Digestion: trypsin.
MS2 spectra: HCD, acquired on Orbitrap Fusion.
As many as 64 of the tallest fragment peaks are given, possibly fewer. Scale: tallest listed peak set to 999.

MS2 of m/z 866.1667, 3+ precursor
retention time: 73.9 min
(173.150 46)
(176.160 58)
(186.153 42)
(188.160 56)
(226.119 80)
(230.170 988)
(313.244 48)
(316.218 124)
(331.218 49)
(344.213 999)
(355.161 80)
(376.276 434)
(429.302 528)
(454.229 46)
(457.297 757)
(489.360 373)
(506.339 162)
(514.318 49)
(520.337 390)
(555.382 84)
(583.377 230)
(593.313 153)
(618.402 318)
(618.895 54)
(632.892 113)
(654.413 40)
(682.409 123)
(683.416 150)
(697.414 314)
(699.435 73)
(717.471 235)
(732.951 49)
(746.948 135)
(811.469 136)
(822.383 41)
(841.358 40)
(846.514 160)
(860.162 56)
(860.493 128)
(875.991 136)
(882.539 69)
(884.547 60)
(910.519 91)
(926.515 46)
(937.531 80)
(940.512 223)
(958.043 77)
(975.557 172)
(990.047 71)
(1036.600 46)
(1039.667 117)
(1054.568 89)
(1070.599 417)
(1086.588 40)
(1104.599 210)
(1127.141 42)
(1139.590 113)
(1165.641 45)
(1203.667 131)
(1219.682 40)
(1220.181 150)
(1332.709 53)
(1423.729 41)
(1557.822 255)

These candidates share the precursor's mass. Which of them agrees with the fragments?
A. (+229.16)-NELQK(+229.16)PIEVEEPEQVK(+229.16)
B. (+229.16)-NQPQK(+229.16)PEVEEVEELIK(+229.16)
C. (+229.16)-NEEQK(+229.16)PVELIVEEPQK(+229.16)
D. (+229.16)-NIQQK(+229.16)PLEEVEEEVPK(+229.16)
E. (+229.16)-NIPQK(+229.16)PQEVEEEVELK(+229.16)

(+229.16)-NIPQK(+229.16)PQEVEEEVELK(+229.16), candidate E. b and y ions with a match: 3 for A, 5 for B, 3 for C, 5 for D and 26 for E.

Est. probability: 0.99
Peak identities: 226.119 = PQ internal, 230.170 = intact tag, 316.218 = a1+, 344.213 = b1+, 355.161 = PQE internal, 376.276 = y1+, 429.302 = a2+, 454.229 = PQEV internal, 457.297 = b2+, 489.360 = y2+, 520.337 = b5++, 583.377 = PQK(+229.16) internal, 618.402 = y3+, 632.892 = b7++, 654.413 = a4+, 682.409 = b4+, 697.414 = b8++, 717.471 = y4+, 746.948 = b9++, 811.469 = b10++, 846.514 = y5+, 860.162 = prec-H2O+++, 860.493 = prec-NH3+++, 875.991 = b11++, 937.531 = PQK(+229.16)PQE internal, 940.512 = b12++, 958.043 = y12++, 975.557 = y6+, 990.047 = b13++, 1039.667 = b5+, 1054.568 = b14++, 1070.599 = y14++, 1086.588 = y7-H2O+, 1104.599 = y7+, 1127.141 = y15++, 1203.667 = y8+, 1332.709 = y9+, 1557.822 = y11+